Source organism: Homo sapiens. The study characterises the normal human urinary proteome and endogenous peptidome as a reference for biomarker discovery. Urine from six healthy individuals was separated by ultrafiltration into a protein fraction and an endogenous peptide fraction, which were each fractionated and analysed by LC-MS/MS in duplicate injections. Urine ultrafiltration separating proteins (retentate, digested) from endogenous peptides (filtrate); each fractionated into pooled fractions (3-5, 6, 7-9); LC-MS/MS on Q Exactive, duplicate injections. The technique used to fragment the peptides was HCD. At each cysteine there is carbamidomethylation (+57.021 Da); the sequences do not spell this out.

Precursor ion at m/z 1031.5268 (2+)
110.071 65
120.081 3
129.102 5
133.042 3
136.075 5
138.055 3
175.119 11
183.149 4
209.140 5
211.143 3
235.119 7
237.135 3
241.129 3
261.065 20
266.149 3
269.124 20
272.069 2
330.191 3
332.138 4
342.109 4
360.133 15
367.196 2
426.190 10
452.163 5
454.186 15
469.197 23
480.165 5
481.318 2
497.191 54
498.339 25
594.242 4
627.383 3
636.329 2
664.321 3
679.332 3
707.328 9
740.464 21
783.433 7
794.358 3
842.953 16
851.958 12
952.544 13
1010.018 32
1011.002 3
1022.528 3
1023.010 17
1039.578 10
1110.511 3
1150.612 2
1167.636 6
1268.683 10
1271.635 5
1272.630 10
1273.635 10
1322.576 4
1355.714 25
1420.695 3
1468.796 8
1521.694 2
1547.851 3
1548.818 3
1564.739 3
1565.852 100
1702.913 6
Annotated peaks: 1565.852 y14; 110.071 H immonium; 497.191 b4; 1355.714 y12; 498.339 y4; 469.197 a4; 740.464 y6; 261.065 b2; 1023.010 prec-NH3++; 842.953 y15-H2O++; 360.133 b3; 952.544 y8; 851.958 y15++; 175.119 y1; 1039.578 y9; 1268.683 y11; 707.328 b6; 1468.796 y13; 783.433 y14++; 235.119 internal-HP; 1167.636 y10; 1702.913 y15; 209.140 internal-VH-CO; 1322.576 b12; 183.149 internal-PI-CO; 332.138 a3; 594.242 b5; 133.042 C(cam) immonium; 1548.818 y14-NH3; 679.332 a6; 627.383 y5; 794.358 b7; 1547.851 y14-H2O; 237.135 internal-VH; 211.143 internal-PI; 1150.612 y10-NH3
Possible peptides:
  (carb)-GCVHPISTQSPDLEPILR	near certain, 99%
Modifications: carbamylation on the N-terminus | Formula: C88H144N26O29S | Monoisotopic mass: 2061.0313 Da | Precursor error: +3.7 ppm | Explained intensity: 76% | Protein's organism: Homo sapiens | Observed mass: 2061.039 Da | Order not fixed by the main ion series: G1-C2, P11-D12, P15-L17